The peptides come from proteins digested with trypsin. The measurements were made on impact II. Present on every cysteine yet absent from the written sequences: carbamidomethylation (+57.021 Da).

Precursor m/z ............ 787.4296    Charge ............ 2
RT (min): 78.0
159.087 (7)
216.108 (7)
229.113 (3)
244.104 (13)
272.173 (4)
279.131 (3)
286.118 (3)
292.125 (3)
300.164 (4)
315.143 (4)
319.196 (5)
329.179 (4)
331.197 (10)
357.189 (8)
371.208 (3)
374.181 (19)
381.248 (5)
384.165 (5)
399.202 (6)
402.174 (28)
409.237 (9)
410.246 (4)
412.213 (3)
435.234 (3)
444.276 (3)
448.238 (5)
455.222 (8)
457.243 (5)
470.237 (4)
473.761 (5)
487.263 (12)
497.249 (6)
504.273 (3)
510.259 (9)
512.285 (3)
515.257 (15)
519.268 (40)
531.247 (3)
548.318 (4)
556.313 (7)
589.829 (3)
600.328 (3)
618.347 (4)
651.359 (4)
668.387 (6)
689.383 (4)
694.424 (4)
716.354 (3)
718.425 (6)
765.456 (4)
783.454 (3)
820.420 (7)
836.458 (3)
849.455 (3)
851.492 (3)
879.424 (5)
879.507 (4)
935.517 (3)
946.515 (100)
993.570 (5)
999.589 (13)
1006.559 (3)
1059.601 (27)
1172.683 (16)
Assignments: 279.13: y2, 435.23: y3, 548.32: y4, 718.43: y6, 849.46: y7, 946.52: y8, 473.76: y8 2+, 1059.60: y9, 1172.68: y10, 402.17: b4, 515.26: b5, 384.17: b4-H2O, 497.25: b5-H2O, 374.18: a4, 487.26: a5, 315.14: int AGW, 357.19: int GWI, 399.20: int IPMG, 512.29: int PMGIL, 668.39: int PMGILR
Call: SAGWIIPMGILRPY
Reliability: 99%
Lower-ranked matches: none close
Formula: C75H116N18O17S
Theoretical neutral mass: 1572.8487 Da
Error: -2.5 ppm
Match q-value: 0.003
Measured neutral mass: 1572.845 Da